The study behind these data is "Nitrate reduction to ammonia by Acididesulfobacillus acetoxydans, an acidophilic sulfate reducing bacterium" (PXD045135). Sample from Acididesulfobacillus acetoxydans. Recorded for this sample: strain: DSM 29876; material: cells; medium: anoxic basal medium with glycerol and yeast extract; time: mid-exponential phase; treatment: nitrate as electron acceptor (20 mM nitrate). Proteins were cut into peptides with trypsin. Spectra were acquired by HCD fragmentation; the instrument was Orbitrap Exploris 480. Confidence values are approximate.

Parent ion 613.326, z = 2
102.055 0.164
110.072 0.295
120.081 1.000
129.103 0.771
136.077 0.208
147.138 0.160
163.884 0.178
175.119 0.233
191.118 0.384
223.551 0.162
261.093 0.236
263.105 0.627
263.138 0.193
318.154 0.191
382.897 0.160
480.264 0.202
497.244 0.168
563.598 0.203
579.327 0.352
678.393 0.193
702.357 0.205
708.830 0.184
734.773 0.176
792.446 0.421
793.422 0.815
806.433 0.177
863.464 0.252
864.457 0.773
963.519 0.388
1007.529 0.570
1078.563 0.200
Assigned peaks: 175.119 -> y1+ +R, 480.264 -> y4+ +SAF, 579.327 -> y5+ +V, 678.393 -> y6+ +V, 793.422 -> y7+ +D, 864.457 -> y8+ +A, 963.519 -> y9+ +V, 1078.563 -> y10+ +D, 263.105 -> b2+ +FD, 120.081 -> immonium F
Best candidate: FDVADVVSAFR, probability 0.90
Formula: C56H84N14O17
Monoisotopic mass: 1224.6139 Da
Backbone bonds with an ion: 8 of 10
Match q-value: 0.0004
From protein: Aldehyde dehydrogenase family (DEACI_1276, A0A8S0VWA3)
Protein positions: 102-112
Organism: Acididesulfobacillus acetoxydans
Observed mass: 1224.637 Da
Order taken from the database: S8-F10